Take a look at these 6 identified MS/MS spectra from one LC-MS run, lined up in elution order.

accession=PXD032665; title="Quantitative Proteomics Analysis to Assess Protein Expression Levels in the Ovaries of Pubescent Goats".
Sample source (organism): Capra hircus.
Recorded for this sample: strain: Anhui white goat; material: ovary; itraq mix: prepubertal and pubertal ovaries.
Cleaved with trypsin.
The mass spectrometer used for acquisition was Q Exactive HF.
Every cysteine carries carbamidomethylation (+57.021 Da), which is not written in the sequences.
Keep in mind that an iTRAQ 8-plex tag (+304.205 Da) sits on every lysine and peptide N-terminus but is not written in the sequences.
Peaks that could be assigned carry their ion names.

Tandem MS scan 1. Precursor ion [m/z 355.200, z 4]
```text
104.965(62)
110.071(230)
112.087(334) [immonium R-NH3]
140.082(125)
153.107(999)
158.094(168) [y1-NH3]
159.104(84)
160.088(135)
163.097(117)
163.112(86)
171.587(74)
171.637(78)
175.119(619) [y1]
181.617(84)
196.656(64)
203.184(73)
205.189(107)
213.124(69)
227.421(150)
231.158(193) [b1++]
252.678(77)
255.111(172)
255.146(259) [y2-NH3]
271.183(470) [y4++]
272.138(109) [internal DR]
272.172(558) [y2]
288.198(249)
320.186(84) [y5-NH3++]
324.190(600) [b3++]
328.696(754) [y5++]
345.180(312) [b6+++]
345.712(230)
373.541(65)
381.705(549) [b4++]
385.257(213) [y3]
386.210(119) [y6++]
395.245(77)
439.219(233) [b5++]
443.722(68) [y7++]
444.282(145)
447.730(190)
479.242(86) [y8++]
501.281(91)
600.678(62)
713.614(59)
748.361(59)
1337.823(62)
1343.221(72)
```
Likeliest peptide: RADDDRIPR, probability 99%

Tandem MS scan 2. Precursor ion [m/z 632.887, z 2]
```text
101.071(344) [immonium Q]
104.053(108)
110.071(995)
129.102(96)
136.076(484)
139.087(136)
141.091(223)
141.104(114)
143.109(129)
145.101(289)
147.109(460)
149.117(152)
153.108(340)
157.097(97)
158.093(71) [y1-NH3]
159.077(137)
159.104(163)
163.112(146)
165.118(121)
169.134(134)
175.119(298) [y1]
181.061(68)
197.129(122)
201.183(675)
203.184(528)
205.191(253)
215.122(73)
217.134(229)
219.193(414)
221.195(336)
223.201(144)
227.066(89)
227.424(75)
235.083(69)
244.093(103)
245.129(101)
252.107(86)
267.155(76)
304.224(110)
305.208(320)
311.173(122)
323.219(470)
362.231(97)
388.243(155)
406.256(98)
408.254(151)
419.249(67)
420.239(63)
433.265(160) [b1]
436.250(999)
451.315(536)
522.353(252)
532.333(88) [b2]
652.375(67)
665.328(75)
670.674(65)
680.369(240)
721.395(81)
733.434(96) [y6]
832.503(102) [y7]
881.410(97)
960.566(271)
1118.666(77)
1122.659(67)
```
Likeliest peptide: QVIIQGFR, probability 90%

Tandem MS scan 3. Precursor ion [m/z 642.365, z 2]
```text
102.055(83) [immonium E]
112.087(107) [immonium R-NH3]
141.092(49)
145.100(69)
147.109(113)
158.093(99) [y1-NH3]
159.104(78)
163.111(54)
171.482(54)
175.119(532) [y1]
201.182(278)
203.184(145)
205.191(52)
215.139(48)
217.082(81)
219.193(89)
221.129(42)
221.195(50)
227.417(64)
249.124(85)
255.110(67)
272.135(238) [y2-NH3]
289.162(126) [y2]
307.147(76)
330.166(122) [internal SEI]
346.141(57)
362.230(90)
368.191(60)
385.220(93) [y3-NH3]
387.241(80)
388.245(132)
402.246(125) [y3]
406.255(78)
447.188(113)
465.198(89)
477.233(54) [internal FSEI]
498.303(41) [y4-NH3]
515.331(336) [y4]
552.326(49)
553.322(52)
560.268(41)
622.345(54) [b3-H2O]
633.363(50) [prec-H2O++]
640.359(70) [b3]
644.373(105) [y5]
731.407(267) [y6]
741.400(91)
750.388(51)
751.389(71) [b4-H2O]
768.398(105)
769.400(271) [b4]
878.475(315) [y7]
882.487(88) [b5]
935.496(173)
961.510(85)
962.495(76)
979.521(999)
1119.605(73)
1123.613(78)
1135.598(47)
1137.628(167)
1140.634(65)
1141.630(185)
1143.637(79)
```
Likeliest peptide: TFSEILNR, probability 99%

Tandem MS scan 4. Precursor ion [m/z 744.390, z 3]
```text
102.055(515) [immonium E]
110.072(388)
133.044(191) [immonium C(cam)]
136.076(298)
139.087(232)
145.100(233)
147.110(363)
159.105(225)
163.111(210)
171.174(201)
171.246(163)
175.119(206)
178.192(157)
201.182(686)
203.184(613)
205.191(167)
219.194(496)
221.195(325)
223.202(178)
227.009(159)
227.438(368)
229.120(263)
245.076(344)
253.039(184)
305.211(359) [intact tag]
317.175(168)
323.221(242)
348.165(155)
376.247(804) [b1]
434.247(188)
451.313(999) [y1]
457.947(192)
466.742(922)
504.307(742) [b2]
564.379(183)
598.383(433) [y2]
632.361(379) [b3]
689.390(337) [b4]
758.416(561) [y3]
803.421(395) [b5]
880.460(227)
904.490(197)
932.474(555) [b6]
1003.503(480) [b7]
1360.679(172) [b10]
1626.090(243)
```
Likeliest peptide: AQQGNEALDEICFK, probability 99%

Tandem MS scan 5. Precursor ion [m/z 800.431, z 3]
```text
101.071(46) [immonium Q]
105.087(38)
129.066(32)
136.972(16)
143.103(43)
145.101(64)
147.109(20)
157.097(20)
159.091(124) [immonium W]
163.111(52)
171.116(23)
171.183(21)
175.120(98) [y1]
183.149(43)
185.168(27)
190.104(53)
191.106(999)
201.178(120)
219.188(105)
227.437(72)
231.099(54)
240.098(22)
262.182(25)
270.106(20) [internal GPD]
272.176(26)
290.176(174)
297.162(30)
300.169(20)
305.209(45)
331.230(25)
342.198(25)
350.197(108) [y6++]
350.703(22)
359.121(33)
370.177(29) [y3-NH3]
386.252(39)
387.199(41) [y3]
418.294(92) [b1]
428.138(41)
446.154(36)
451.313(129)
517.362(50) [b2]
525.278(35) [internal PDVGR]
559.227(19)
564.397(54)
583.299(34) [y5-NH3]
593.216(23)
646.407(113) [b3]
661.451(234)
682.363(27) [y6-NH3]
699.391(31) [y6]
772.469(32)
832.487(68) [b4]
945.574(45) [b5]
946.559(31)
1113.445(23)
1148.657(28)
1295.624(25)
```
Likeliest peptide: LVEWIVVQCGPDVGRPDR, probability 90%

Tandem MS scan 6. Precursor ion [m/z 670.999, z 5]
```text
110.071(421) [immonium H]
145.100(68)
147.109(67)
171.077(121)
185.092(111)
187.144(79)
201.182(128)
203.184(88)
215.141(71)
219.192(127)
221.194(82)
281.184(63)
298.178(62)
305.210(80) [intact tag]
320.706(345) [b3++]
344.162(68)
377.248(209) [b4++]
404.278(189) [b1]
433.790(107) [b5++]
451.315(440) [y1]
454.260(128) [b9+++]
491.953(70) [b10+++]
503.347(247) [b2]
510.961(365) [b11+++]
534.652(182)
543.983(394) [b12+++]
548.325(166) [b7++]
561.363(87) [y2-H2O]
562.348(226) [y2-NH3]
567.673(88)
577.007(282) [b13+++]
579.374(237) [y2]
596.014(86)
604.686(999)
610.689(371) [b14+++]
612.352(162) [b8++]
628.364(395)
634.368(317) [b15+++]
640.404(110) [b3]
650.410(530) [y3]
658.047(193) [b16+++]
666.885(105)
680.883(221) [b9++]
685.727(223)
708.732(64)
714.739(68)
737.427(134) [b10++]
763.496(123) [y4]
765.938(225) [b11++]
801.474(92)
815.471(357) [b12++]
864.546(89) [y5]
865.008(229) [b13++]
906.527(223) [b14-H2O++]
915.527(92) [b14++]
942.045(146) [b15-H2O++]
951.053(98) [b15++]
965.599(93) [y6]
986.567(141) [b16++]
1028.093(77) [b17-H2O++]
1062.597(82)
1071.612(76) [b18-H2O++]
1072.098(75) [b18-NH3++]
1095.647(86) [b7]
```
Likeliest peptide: VVHLLNDQHLGVVTAATSLITTLAQK, probability 99%